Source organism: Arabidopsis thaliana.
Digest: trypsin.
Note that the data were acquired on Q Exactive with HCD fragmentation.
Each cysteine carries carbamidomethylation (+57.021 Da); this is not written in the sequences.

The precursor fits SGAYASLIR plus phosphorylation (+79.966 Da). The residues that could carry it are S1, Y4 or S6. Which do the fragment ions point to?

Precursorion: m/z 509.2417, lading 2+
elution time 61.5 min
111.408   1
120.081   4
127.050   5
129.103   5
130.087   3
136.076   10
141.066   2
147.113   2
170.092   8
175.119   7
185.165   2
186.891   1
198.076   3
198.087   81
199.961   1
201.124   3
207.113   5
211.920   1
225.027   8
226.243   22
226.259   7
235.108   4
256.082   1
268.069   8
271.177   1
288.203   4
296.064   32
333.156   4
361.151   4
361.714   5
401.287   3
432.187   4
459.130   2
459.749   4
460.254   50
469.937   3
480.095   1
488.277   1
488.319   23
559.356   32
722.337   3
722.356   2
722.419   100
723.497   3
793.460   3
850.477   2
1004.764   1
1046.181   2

The location is S1: S(ph)GAYASLIR. The site that agrees with b2 at 225.027, b3 at 296.064 and y6 at 722.419 is S1 and not Y4. The ion evidence from b3 at 296.064, y5 at 559.356 and y6 at 722.419 matches a modified S1 and not a modification on S6.

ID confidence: very high
Fragment ions:
722.419  y6
198.087  b3-98
460.254  prec-98^2
559.356  y5
296.064  b3
488.319  y4
136.076  imm(Y)
268.069  a3
225.027  b2
175.119  y1
361.714  y6^2
207.113  internal AY-28
127.050  b2-98
361.151  b4-98
432.187  b5-98
288.203  y2
235.108  internal AY
401.287  y3
793.460  y7
201.124  internal SL
850.477  y8
459.130  b4
271.177  y2-17